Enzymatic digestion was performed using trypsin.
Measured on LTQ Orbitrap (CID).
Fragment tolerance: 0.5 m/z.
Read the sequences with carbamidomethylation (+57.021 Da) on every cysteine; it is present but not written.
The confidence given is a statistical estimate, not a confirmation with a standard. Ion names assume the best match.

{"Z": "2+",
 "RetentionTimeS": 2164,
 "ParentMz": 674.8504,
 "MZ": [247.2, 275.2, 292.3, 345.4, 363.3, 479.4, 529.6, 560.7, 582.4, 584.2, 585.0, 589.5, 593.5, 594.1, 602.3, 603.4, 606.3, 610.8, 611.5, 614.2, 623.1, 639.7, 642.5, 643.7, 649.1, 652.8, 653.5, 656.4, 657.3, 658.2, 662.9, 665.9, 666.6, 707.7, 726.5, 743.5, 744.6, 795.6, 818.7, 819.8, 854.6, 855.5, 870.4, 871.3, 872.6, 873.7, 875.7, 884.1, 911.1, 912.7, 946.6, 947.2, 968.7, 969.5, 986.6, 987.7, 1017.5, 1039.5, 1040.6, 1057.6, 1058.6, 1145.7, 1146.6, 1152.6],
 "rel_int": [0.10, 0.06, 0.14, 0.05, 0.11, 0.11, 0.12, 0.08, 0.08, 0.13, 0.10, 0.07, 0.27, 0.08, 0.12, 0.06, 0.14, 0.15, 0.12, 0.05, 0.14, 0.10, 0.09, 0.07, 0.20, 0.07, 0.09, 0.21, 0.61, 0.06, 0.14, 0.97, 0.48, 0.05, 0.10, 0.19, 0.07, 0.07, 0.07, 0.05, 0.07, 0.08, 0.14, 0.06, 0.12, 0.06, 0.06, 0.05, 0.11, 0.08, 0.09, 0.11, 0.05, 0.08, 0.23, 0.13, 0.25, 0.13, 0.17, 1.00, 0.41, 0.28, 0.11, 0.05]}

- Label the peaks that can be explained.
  [(479.4, "y4"), (642.5, "y5"), (743.5, "y6"), (872.6, "y7"), (986.6, "y8"), (1057.6, "y9"), (529.6, "y9 2+"), (292.3, "b2"), (363.3, "b3"), (606.3, "b5"), (870.4, "b7"), (1017.5, "b8"), (1145.7, "b9"), (854.6, "y7-H2O"), (855.5, "y7-NH3"), (968.7, "y8-H2O"), (969.5, "y8-NH3"), (1040.6, "y9-NH3"), (275.2, "b2-NH3"), (665.9, "precursor-H2O 2+"), (744.6, "y6 M+1"), (871.3, "b7 M+1"), (873.7, "y7 M+1"), (987.7, "y8 M+1"), (1058.6, "y9 M+1"), (1146.6, "b9 M+1")]

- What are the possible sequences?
  YKANETYFKGK
Est. probability: 0.99

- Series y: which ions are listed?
  y4, y5, y6, y7, y8 and y9.